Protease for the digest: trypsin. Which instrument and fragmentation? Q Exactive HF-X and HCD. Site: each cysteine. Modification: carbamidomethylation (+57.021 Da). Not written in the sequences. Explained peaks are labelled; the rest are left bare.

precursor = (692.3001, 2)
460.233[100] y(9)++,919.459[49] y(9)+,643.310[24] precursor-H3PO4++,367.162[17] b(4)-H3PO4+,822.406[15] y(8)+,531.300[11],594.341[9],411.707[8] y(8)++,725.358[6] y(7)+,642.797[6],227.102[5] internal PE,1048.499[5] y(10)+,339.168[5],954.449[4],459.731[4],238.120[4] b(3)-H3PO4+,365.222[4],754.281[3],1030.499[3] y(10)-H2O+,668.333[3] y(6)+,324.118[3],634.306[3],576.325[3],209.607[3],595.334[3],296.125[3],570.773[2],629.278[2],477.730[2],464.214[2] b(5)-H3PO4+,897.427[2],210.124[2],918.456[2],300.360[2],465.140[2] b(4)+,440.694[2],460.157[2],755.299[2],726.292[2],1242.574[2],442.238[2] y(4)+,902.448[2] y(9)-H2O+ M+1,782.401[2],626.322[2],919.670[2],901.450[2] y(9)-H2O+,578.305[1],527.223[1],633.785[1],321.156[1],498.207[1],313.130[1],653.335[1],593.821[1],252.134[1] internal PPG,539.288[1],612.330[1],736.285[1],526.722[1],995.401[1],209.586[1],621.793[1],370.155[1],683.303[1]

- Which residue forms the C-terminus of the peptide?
  Arginine, R.

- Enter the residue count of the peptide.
  Residue count: 13.

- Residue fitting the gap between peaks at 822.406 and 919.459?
  Spacing 97.053 -> proline (P), residue mass 97.053.

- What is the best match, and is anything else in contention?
  AS[Phospho]PEPPGPESSSR[Label:13C(6)] [high, 99%]